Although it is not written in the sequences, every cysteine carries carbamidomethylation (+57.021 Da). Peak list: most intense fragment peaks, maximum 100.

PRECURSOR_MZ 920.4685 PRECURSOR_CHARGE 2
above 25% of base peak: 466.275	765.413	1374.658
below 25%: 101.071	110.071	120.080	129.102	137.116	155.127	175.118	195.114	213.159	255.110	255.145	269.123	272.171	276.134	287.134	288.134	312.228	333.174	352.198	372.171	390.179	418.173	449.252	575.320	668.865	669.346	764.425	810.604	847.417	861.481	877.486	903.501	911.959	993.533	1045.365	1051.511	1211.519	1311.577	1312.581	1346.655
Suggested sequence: AGFVSGGDRPLTSEPPPR
Match confidence: highly likely, 90%
Formula: C80H126N24O26 | Calculated monoisotopic mass: 1838.9275 Da | Mass error: -2.8 ppm | Intensity explained: 60% | From protein: Myb/SANT-like DNA-binding domain-containing protein 7 (MSANTD7, A0A1W2PQ72) | Residues: 250-267 | Precursor neutral mass: 1838.922 Da
Marked peaks: 175.12 -> y1, 272.17 -> y2, 466.28 -> y4, 993.53 -> y9, 575.32 -> y10++, 276.13 -> b3, 1374.66 -> b14, 255.15 -> y2-NH3, 352.20 -> y3-NH3, 449.25 -> y4-NH3, 101.07 -> a2, 911.96 -> precursor-NH3++, 195.11 -> int PP, 120.08 -> Imm-F

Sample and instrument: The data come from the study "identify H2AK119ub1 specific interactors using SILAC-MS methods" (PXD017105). The sample material stems from Homo sapiens. For digestion, trypsin was used. Measured on Q Exactive (HCD).